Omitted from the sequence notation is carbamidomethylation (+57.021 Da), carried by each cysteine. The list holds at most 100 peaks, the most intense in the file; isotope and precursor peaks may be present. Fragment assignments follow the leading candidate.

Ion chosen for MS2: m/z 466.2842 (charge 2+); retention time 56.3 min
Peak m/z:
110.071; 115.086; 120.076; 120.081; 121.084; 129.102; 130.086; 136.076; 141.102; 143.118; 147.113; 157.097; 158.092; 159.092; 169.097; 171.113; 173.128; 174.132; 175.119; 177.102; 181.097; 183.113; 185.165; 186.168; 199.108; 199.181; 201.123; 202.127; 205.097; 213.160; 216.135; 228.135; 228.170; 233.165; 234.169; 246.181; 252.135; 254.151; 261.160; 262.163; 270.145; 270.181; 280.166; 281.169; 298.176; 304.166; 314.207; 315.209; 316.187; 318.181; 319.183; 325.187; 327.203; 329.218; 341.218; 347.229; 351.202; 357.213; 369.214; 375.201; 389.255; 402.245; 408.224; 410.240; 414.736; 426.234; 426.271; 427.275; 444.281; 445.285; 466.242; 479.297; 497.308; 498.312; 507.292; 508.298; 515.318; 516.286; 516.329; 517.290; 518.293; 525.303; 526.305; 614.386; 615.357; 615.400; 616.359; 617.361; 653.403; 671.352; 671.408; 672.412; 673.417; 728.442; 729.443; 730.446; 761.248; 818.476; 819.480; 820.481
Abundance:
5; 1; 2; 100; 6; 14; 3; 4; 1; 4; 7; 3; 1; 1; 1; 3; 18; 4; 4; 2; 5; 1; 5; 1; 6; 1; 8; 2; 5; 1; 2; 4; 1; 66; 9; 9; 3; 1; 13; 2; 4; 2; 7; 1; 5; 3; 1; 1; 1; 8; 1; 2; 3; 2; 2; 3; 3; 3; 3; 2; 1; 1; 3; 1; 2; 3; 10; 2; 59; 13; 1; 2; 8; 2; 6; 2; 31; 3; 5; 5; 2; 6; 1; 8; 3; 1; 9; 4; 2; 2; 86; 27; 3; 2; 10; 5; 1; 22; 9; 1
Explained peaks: y1 +K 147.113, y2 +V 246.181, y3 +T 347.229, y4 +P 444.281, y5 +A 515.318, y6 +V 614.386, y7 +G 671.408, y8 +F 818.476, b2 +LF 261.160, b3 +G 318.181, y1-18 129.102, y1-17 130.086, y2-18 228.170, y3-18 329.218, y4-18 426.271, y5-18 497.308, y7-18 653.403, y7-18^2 327.203, a2 233.165, internal-AP-28 141.102, internal-VA-28 143.118, internal-GV 157.097, internal-AP 169.097, internal-VA 171.113, internal-TV-28 173.128, internal-FG-28 177.102, internal-PT-18 181.097, internal-TV-18 183.113, internal-PT 199.108, internal-TV 201.123, internal-FG 205.097, internal-GVA 228.135, internal-APT-18 252.135, internal-APT 270.145, internal-PTV-18 280.166, internal-PTV 298.176, internal-FGV 304.166, internal-GVAP 325.187, internal-VAPT 369.214, internal-FGVA 375.201, immonium F 120.081, immonium F isotope 121.084, internal-TV-28 isotope 174.132, internal-TV isotope 202.127, a2 isotope 234.169, b2 isotope 262.163, internal-PTV-18 isotope 281.169, b3 isotope 319.183, y4-18 isotope 427.275, y4 isotope 445.285, y5-18 isotope 498.312, y7 isotope 672.412, y7 2nd isotope 673.417, y8 isotope 819.480, y8 2nd isotope 820.481
Proposed peptides: {"LFGVAPTVK": "almost certain, 99%"}
Calculated monoisotopic mass: 930.5539 Da
Precursor mass error: -0.0 ppm
Bond coverage: 8 of 8

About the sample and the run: Cleaved with trypsin. Setup: Orbitrap Exploris 480, HCD.